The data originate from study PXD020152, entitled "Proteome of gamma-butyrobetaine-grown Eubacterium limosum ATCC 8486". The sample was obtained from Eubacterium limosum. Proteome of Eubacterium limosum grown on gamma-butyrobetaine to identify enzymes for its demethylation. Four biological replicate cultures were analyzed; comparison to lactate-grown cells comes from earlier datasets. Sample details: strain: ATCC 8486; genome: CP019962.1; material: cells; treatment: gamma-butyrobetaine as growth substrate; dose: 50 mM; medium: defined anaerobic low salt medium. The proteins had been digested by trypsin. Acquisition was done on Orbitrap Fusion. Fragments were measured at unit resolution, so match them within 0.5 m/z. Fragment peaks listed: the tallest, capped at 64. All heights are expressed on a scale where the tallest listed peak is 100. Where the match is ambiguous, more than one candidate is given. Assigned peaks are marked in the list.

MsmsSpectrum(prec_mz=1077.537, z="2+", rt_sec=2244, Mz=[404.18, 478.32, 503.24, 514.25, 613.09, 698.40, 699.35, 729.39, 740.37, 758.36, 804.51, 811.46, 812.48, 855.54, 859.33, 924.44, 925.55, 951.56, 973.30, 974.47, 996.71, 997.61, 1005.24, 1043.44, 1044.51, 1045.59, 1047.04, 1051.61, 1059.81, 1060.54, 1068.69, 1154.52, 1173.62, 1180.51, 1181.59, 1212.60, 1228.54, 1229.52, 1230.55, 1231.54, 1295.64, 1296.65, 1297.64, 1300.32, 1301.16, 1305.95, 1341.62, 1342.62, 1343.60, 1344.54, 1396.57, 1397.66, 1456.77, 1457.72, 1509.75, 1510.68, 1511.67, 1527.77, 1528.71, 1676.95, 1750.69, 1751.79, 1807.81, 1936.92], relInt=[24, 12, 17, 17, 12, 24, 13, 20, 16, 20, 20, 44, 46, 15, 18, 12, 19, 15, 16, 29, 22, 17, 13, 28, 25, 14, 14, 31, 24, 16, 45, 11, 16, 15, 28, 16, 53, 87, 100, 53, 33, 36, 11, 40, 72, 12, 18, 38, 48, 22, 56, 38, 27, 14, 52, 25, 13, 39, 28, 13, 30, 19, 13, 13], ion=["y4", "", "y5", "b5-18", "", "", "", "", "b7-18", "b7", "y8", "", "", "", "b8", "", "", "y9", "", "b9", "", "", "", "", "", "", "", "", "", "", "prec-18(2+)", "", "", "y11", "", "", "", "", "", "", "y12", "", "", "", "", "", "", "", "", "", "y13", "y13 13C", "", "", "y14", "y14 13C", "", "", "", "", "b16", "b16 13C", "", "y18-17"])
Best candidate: EAAEMILTDDNFSTIVSAVK
P(correct): 0.90
Share of listed intensity explained: 29%; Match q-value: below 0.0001; Neutral mass: 2153.059 Da; Order not fixed by the main ion series: E1-I6, D10-N11, S13-I15, S17-K20